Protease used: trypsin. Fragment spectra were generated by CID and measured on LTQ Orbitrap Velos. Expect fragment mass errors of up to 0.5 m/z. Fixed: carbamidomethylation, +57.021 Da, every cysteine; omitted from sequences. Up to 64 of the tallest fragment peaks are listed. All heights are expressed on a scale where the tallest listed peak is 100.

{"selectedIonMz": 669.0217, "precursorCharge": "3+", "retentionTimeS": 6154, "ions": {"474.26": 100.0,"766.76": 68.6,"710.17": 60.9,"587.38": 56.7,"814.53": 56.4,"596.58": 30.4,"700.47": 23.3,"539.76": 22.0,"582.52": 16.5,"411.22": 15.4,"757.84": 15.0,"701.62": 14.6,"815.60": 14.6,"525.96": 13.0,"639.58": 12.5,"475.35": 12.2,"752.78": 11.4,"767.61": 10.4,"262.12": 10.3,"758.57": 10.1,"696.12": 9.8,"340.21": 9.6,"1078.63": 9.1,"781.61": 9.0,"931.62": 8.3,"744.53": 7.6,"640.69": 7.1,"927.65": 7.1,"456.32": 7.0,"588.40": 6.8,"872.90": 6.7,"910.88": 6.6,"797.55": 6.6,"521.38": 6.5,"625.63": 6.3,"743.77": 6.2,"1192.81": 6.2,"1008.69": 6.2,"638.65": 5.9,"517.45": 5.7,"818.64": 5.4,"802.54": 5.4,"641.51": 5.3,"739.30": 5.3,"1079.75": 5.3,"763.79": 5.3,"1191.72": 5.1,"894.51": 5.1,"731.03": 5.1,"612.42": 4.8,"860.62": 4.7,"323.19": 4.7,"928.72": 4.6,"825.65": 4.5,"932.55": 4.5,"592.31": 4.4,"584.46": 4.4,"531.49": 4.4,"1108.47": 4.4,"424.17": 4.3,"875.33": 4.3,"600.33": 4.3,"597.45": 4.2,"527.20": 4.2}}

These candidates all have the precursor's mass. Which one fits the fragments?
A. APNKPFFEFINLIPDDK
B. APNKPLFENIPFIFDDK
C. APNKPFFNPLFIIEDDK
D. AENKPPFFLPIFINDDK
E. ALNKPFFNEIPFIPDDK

A, which is APNKPFFEFINLIPDDK.

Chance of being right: 99%
Fragment ions:
- y2, 262.12
- b4, 411.22
- y4-H2O, 456.32
- y4, 474.26
- y4 13C, 475.35
- b9²⁺, 539.76
- y5, 587.38
- y5 13C, 588.40
- b10²⁺, 596.58
- y6, 700.47
- b12²⁺, 710.17
- b13²⁺, 766.76
- b7, 802.54
- y7, 814.53
- y7 13C, 815.60
- y8, 927.65
- y8 13C, 928.72
- b8, 931.62
- b8 13C, 932.55
- b9, 1078.63
- b9 13C, 1079.75
- b10, 1191.72